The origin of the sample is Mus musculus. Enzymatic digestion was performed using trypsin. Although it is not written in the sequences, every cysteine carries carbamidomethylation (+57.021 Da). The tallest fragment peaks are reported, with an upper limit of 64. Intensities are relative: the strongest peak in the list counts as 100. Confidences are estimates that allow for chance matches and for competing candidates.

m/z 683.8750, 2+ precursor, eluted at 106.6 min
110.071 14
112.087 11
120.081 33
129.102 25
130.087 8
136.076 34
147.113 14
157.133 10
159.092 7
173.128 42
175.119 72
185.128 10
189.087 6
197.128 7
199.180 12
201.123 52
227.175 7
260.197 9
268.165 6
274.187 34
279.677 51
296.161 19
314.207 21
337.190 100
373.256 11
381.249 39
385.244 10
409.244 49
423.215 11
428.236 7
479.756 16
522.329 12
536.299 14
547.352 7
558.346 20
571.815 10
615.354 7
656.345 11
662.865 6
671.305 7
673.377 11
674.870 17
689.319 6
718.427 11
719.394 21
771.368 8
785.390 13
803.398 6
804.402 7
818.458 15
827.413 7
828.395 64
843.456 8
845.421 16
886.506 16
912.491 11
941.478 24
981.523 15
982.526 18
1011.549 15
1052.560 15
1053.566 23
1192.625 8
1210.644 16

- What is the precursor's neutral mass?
  (m/z − 1.00728) × 2 = 1365.735 Da.

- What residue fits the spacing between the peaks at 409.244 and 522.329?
  The gap amounts to 113.085; the matching residue is leucine or isoleucine (L/I) at residue mass 113.084.

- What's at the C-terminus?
  R, arginine.

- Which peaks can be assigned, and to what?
  y1 +R = 175.12; y4 +INR = 558.35; y5 +D = 673.38; y7 +GD = 845.42; y7(2+) = 423.22; y8(2+) +I = 479.76; y9(2+) +L = 536.30; y10(2+) +A = 571.82; b3 +(-17.03)-QLA = 296.16; b4 +L = 409.24; b5 +I = 522.33; b11 = 1192.63; y3-17 = 428.24; y5-17 = 656.35; y6-17 = 771.37; y7-18 = 827.41; y7-17 = 828.40; y8-17 = 941.48; a2 = 197.13; a3 = 268.17; a4 = 381.25; parent-18(2+) = 674.87; immonium R-17 = 112.09

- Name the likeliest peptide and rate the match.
  (-17.03)-QLALIGDDINRR (0.99)